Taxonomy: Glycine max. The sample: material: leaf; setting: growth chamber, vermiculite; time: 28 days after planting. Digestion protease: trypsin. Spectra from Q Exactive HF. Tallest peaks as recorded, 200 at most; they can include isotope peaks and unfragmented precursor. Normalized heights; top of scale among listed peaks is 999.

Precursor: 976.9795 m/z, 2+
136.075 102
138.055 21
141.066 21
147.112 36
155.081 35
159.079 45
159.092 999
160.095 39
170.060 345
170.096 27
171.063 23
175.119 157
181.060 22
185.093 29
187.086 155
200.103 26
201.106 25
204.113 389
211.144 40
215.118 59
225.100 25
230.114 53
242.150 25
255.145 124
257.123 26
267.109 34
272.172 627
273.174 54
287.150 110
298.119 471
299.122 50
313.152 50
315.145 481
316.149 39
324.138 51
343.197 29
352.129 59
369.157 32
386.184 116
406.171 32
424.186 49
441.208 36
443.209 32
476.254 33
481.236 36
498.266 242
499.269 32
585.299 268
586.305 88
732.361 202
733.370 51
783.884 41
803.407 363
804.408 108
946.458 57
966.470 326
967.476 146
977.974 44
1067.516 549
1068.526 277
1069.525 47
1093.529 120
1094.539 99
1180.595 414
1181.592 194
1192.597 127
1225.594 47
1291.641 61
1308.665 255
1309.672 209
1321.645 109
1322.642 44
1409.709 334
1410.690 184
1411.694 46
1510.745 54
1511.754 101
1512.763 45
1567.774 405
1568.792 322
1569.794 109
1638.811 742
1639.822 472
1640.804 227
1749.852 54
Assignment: WQAGTTQLTYAFSPEPR
ID confidence: confident, 99%
Molecular formula: C89H129N23O27 | Calculated monoisotopic mass: 1951.9428 Da | Precursor mass error: +0.8 ppm | Matched intensity: 74% | Precursor neutral mass: 1951.944 Da | Stretches of unproven order: W1-Q2, P14-E15
Fragment assignments:
175.119 → y1+ +R
272.172 → y2+ +P
498.266 → y4+ +PE
585.299 → y5+ +S
732.361 → y6+ +F
803.407 → y7+ +A
966.470 → y8+ +Y
1067.516 → y9+ +T
1180.595 → y10+ +L
1308.665 → y11+ +Q
1409.709 → y12+ +T
1510.745 → y13+ +T
1567.774 → y14+ +G
1638.811 → y15+ +A
315.145 → b2+ +WQ
386.184 → b3+ +A
443.209 → b4+ +G
255.145 → y2-NH3+
481.236 → y4-NH3+
1291.641 → y11-NH3+
1749.852 → y16-NH3+
298.119 → b2-NH3+
369.157 → b3-NH3+
287.150 → a2+
185.093 → SP internal
200.103 → QA internal
230.114 → TQ internal
242.150 → QL internal
257.123 → QAG internal
343.197 → TQL internal
136.075 → Imm-Y
159.092 → Imm-W
160.095 → Imm-W iso1
273.174 → y2+ iso1
299.122 → b2-NH3+ iso1
316.149 → b2+ iso1
499.269 → y4+ iso1
586.305 → y5+ iso1
733.370 → y6+ iso1
804.408 → y7+ iso1
967.476 → y8+ iso1
1068.526 → y9+ iso1
1069.525 → y9+ iso2
1181.592 → y10+ iso1
1309.672 → y11+ iso1
1639.822 → y15+ iso1